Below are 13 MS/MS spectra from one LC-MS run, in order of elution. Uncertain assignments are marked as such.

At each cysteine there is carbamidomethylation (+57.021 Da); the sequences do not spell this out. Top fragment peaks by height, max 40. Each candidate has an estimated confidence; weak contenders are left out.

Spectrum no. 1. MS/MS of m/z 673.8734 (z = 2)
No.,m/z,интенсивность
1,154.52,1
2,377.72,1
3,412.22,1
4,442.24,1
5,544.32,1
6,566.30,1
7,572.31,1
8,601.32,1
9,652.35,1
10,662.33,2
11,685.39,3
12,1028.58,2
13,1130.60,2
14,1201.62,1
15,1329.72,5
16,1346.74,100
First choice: IRGGSTISQQTAK 60%
Annotated peaks:
  377.72 b8-H2O++
  442.24 b9-NH3++
  572.31 b6
  662.33 y6
  685.39 b7
  1346.74 parent

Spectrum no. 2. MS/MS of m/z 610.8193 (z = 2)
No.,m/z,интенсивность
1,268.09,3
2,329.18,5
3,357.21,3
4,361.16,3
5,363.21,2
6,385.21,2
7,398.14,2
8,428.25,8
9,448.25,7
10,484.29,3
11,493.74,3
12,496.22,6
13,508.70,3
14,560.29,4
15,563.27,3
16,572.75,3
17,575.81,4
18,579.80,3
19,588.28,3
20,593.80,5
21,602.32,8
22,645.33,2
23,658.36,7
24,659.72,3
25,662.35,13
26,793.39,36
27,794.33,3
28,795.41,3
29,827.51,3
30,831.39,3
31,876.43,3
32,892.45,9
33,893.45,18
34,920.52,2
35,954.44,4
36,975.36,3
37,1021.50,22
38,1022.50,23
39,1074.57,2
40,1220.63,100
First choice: AKEVMVDATTR 99%
Mods: none
Elemental formula: C50H89N15O18S
Theoretical neutral mass: 1219.6231 Da
Annotated peaks:
  329.18 b3
  357.21 int KEV
  428.25 b4
  448.25 y4
  563.27 y5
  645.33 y6-NH3
  658.36 b6
  662.35 y6
  793.39 y7
  892.45 y8
  1021.50 y9
  1022.50 y9 isotope
  1220.63 parent

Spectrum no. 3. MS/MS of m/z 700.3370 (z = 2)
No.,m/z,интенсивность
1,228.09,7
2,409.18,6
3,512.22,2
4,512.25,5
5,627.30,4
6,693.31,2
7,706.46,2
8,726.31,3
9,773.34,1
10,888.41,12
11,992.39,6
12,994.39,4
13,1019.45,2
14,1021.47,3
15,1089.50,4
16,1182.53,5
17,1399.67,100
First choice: RGDIGNTSSMYAK 90%
Mods: none
Elemental formula: C57H94N18O21S
Theoretical neutral mass: 1398.6562 Da
Annotated peaks:
  512.25 y4
  888.41 b9
  1019.45 b10
  1182.53 b11
  1399.67 parent

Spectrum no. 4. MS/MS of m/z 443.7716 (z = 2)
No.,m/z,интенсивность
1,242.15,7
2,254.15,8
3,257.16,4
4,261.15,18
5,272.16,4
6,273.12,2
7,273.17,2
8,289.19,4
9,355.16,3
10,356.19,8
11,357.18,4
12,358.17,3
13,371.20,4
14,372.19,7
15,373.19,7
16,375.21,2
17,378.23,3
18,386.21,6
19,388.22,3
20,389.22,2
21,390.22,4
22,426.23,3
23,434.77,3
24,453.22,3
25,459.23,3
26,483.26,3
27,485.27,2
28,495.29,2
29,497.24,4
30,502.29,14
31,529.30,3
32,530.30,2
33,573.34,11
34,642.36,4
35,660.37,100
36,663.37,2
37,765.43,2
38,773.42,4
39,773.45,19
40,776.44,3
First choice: IISALQNK 99%
Mods: none
Elemental formula: C39H71N11O12
Theoretical neutral mass: 885.5284 Da
Annotated peaks:
  242.15 int LQ
  254.15 int ISA-H2O
  261.15 y2
  272.16 int ISA
  356.19 int LQN
  371.20 y3-H2O
  372.19 y3-NH3
  378.23 y7-H2O++
  389.22 y3
  434.77 parent-H2O++
  485.27 y4-NH3
  502.29 y4
  573.34 y5
  642.36 y6-H2O
  660.37 y6
  773.45 y7

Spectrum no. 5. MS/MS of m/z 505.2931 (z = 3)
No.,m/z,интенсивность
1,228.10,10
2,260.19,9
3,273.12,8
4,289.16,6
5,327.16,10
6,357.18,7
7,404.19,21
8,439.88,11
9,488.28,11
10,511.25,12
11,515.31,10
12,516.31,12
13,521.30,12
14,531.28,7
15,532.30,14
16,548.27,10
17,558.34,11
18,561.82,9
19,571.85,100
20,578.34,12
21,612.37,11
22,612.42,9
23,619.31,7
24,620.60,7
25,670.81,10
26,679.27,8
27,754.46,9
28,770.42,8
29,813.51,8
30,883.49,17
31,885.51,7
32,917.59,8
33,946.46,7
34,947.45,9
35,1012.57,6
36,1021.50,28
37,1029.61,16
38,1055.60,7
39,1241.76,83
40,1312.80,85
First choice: SNAVINEIRKEIK 90%
Mods: none
Elemental formula: C65H116N20O21
Theoretical neutral mass: 1512.8624 Da
Annotated peaks:
  273.12 b3
  515.31 y8++
  571.85 y9++
  612.37 y10-H2O++
  1012.57 y8-NH3
  1029.61 y8
  1241.76 y10
  1312.80 y11

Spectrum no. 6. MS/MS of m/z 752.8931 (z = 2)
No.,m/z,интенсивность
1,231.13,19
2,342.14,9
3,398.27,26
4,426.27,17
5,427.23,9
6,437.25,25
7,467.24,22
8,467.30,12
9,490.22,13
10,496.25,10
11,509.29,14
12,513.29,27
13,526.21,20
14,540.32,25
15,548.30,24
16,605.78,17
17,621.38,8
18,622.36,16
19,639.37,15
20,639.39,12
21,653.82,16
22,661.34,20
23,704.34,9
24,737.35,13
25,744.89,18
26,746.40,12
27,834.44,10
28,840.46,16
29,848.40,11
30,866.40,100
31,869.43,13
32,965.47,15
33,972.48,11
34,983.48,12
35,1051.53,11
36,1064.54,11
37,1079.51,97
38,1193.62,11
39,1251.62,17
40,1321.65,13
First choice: ALAGLNVGDEGAVYR 90%
Mods: none
Elemental formula: C65H105N19O22
Theoretical neutral mass: 1503.7682 Da
Annotated peaks:
  426.27 b5
  437.25 y3
  540.32 b6
  621.38 b7-H2O
  622.36 b7-NH3
  639.39 b7
  848.40 y8-H2O
  866.40 y8
  965.47 y9
  1079.51 y10

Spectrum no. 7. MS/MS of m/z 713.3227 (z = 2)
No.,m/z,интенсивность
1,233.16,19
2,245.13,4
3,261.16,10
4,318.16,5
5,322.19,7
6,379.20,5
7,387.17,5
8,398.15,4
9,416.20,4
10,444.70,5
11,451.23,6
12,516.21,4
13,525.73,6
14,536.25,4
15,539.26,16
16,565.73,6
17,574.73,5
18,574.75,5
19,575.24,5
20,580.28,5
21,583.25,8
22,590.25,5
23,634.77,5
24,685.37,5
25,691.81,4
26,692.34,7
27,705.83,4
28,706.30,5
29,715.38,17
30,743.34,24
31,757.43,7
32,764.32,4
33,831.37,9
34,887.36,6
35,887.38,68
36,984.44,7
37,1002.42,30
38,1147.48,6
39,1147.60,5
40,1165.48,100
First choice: FLYDGSYEEFR 99%
Mods: none
Elemental formula: C67H88N14O21
Theoretical neutral mass: 1424.6248 Da
Annotated peaks:
  233.16 a2
  261.16 b2
  322.19 y2
  451.23 y3
  539.26 b4
  574.73 y9-NH3++
  580.28 y4
  583.25 y9++
  743.34 y5
  887.38 y7
  1002.42 y8
  1147.48 y9-H2O
  1165.48 y9

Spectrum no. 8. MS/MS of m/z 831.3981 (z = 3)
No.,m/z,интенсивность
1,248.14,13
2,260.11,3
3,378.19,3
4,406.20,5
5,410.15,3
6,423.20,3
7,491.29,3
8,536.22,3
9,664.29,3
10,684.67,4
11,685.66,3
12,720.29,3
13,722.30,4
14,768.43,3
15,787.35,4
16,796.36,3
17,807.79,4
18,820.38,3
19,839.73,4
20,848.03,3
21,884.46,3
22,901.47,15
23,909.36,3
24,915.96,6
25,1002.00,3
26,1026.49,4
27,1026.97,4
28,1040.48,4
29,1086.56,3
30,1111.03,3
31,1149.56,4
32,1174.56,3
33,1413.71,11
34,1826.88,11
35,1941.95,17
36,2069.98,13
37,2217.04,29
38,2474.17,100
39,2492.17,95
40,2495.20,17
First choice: QFFENALNDEHFVPSPEKSEK 90%
Mods: none
Elemental formula: C112H162N28O37
Theoretical neutral mass: 2491.1656 Da
Annotated peaks:
  248.14 a2
  423.20 b3
  491.29 y4
  664.29 b11-H2O++
  720.29 b6-NH3
  787.35 b13-H2O++
  796.36 b13++
  901.47 y8
  1026.49 y18-H2O++
  1026.97 y18-NH3++
  1413.71 y12
  1826.88 y16
  2069.98 y18
  2217.04 b19
  2492.17 parent

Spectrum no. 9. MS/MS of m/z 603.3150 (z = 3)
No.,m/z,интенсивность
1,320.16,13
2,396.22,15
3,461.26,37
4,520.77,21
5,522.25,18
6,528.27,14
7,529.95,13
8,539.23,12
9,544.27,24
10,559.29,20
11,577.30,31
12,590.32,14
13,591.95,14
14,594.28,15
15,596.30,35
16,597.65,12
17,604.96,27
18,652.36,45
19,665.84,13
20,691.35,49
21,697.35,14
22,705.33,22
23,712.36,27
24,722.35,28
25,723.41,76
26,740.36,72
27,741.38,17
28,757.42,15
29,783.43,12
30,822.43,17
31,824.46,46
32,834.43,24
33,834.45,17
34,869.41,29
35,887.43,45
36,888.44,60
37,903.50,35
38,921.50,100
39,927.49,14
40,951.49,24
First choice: KEFATYFPTATLQYK 90%
Mods: none
Elemental formula: C87H126N18O24
Theoretical neutral mass: 1806.9192 Da
Annotated peaks:
  320.16 int FAT
  461.26 y8++
  559.29 b5-H2O
  577.30 b5
  597.65 parent-NH3+++
  652.36 y5
  712.36 a6
  722.35 b6-H2O
  723.41 y6
  740.36 b6
  741.38 b13-NH3++
  824.46 y7
  869.41 b7-H2O
  887.43 b7
  903.50 y8-H2O
  921.50 y8

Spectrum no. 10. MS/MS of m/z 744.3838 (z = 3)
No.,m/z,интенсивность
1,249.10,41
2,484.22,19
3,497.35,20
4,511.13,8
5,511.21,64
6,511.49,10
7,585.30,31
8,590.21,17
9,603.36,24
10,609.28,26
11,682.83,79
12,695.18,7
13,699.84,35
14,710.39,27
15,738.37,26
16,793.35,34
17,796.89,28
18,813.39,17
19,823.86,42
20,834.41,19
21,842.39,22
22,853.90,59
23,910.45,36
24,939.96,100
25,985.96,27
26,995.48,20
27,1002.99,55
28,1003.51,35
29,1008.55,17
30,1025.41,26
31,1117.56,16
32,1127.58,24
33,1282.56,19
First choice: LLQGLNDIDWSESIKESQR 90%
Mods: none
Elemental formula: C96H155N27O34
Theoretical neutral mass: 2230.1230 Da
Annotated peaks:
  682.83 y11++
  738.37 parent-H2O+++
  796.89 y13++
  853.90 y14++
  910.45 y15++
  1002.99 y17++

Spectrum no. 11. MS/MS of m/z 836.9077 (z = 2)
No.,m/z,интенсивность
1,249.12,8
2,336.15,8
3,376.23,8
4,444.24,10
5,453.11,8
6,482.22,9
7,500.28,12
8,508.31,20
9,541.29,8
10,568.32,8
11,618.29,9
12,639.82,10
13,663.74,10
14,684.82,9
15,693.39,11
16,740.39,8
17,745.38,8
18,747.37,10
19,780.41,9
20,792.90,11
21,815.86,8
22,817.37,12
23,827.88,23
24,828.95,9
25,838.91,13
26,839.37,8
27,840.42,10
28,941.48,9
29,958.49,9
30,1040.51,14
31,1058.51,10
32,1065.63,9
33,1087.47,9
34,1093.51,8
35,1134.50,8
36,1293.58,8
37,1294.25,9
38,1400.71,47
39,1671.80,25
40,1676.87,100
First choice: GQSPPLLWIGCSDSR 60%
Annotated peaks:
  693.39 b7
  1093.51 y9
  1400.71 y12

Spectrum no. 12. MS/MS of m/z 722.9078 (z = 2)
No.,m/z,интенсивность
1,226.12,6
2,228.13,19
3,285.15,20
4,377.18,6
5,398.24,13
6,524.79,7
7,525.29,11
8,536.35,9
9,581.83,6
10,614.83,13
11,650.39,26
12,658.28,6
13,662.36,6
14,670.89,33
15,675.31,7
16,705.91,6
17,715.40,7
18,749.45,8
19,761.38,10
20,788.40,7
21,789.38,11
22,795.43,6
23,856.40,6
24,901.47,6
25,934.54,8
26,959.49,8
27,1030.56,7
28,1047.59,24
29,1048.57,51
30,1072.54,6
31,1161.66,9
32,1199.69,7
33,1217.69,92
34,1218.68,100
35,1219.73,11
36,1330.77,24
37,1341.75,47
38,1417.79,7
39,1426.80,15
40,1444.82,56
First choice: NIGLPDVRNYKR 90%
Mods: none
Elemental formula: C63H105N21O18
Theoretical neutral mass: 1443.7946 Da
Annotated peaks:
  228.13 b2
  285.15 b3
  398.24 b4
  1030.56 y8-NH3
  1047.59 y8
  1217.69 y10
  1330.77 y11
  1444.82 parent

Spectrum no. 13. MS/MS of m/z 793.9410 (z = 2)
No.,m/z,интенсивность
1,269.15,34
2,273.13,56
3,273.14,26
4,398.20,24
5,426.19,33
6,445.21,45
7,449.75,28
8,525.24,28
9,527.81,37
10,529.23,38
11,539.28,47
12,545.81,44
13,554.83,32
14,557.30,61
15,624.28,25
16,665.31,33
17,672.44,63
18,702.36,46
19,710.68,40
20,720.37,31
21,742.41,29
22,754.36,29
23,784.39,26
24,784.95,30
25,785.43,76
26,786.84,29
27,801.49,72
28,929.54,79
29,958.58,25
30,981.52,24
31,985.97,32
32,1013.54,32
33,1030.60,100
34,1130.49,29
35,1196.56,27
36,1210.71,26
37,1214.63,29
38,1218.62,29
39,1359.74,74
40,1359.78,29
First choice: NIDTLTQEAISLLR 90%
Mods: none
Elemental formula: C68H119N19O24
Theoretical neutral mass: 1585.8675 Da
Annotated peaks:
  426.19 b4-H2O
  539.28 b5-H2O
  557.30 b5
  672.44 y6
  784.95 parent-H2O++
  785.43 parent-NH3++
  801.49 y7
  929.54 y8
  1030.60 y9
  1359.74 y12

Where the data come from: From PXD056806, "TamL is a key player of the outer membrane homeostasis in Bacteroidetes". organism=Flavobacterium johnsoniae. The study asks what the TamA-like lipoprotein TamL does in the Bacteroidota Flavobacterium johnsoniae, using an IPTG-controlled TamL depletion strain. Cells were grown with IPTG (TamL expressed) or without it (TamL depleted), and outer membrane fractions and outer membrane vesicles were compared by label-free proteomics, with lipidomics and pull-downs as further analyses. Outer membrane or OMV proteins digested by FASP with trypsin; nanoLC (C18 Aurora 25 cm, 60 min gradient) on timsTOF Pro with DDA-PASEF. Experimental condition: medium: CYE medium. The protein sample was treated with trypsin for digestion. Recorded on timsTOF Pro.